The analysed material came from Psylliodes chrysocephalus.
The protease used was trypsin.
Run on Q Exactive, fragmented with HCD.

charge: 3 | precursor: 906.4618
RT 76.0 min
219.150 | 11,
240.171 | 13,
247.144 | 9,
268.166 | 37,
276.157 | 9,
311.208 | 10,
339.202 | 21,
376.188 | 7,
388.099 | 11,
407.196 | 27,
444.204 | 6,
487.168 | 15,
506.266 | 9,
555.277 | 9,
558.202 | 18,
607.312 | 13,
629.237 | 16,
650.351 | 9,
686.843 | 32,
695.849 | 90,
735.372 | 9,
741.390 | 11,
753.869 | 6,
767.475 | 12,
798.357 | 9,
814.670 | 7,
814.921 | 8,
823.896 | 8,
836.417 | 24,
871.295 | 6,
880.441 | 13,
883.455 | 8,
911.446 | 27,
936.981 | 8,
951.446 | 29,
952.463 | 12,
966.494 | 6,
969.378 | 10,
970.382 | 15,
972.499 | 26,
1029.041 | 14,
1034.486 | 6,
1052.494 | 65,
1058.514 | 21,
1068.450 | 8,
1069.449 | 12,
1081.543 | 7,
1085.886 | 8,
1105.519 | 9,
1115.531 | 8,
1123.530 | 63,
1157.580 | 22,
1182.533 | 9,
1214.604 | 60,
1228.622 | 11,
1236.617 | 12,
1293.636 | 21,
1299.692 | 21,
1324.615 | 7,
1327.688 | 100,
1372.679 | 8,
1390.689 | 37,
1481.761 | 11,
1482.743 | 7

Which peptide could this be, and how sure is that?
VFEMGPHLFVGLPGLATDTQTVMEK, probability 99%

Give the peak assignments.
276.157 -> y2; 407.196 -> y3; 506.266 -> y4; 607.312 -> y5; 735.372 -> y6; 836.417 -> y7; 951.446 -> y8; 1052.494 -> y9; 1123.530 -> y10; 1236.617 -> y11; 1293.636 -> y12; 1390.689 -> y13; 695.849 -> y13^2; 1029.041 -> y19^2; 247.144 -> b2; 376.188 -> b3; 798.357 -> b7; 911.446 -> b8; 1058.514 -> b9; 1157.580 -> b10; 1214.604 -> b11; 1327.688 -> b12; 1481.761 -> b14; 741.390 -> b14^2; 1034.486 -> y9-H2O; 1105.519 -> y10-H2O; 1372.679 -> y13-H2O; 686.843 -> y13-H2O^2; 219.150 -> a2; 883.455 -> a8; 1299.692 -> a12; 268.166 -> int. GLP; 339.202 -> int. PGLA; 555.277 -> int. PGLATD